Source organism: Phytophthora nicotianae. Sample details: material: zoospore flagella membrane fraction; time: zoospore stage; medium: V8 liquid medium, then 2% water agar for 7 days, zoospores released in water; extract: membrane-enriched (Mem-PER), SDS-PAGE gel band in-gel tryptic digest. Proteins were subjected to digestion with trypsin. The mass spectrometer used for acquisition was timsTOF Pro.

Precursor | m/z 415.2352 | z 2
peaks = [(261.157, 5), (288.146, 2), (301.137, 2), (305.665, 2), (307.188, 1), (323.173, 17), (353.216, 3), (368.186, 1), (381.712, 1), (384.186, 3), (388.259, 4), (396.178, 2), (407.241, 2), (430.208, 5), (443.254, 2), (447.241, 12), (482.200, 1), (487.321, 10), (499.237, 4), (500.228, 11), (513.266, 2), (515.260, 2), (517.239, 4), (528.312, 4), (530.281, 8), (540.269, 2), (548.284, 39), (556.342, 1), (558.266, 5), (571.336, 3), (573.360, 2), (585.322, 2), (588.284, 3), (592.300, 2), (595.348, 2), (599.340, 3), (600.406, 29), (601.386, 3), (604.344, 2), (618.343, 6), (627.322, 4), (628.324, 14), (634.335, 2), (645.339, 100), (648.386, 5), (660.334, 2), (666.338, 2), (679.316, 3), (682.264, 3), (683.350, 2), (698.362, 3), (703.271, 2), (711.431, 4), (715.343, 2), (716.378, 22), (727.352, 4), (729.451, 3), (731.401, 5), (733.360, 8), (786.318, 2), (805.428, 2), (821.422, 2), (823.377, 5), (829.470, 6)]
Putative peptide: LAPTWNK - very strong, 99%
Formula: C39H60N10O10
Error: +7.8 ppm
Bonds covered: 6 of 6
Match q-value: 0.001
Protein: Myosin protein (AM587_10012841, W2LUB4)
Protein's organism: Phytophthora nicotianae
Precursor neutral mass: 828.456 Da
What each peak is:
261.157,y2 +NK
447.241,y3 +W
548.284,y4 +T
645.339,y5 +P
323.173,y5++
716.378,y6 +A
683.350,b6
430.208,y3-NH3
530.281,y4-H2O
627.322,y5-H2O
698.362,y6-H2O
666.338,b6-NH3